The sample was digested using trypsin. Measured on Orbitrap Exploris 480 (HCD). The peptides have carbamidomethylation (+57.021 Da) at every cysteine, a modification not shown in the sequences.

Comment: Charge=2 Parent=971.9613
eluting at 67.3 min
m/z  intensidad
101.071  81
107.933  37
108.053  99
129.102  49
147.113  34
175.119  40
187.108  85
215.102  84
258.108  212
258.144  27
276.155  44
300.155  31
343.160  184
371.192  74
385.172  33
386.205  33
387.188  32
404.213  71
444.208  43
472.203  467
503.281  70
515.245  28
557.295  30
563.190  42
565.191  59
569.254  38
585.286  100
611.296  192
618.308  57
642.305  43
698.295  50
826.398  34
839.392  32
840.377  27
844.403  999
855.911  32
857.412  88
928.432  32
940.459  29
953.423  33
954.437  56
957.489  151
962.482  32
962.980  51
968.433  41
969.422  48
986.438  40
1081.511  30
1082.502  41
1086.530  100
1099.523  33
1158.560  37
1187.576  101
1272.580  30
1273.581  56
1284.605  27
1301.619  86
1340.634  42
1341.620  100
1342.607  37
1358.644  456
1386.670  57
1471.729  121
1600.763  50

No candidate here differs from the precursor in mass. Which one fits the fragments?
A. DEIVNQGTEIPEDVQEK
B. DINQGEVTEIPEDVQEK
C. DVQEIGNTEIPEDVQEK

Answer: C

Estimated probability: 0.99
Assigned peaks: y(1) at 147.113, y(2) at 276.155, y(3) at 404.213, y(4) at 503.281, y(5) at 618.308, y(7) at 844.403, y(8) at 957.489, y(9) at 1086.530, y(10) at 1187.576, y(11) at 1301.619, y(12) at 1358.644, y(13) at 1471.729, y(14) at 1600.763, b(2) at 215.102, b(3) at 343.160, b(4) at 472.203, b(5) at 585.286, b(6) at 642.305, b(9) at 986.438, b(10) at 1099.523, y(1)-H2O at 129.102, y(2)-H2O at 258.144, y(3)-H2O at 386.205, y(3)-NH3 at 387.188, y(7)-H2O at 826.398, y(8)-NH3 at 940.459, y(12)-H2O at 1340.634, y(12)-NH3 at 1341.620, y(15)-H2O++ at 855.911, b(8)-H2O at 839.392, b(8)-NH3 at 840.377, b(9)-H2O at 968.433, b(9)-NH3 at 969.422, b(10)-H2O at 1081.511, b(10)-NH3 at 1082.502, a(2) at 187.108, a(4) at 444.208, a(5) at 557.295, internal-QE at 258.108, internal-EIG at 300.155, internal-QEI at 371.192, internal-PEDVQ at 569.254, internal-PEDVQE at 698.295, Q immonium at 101.071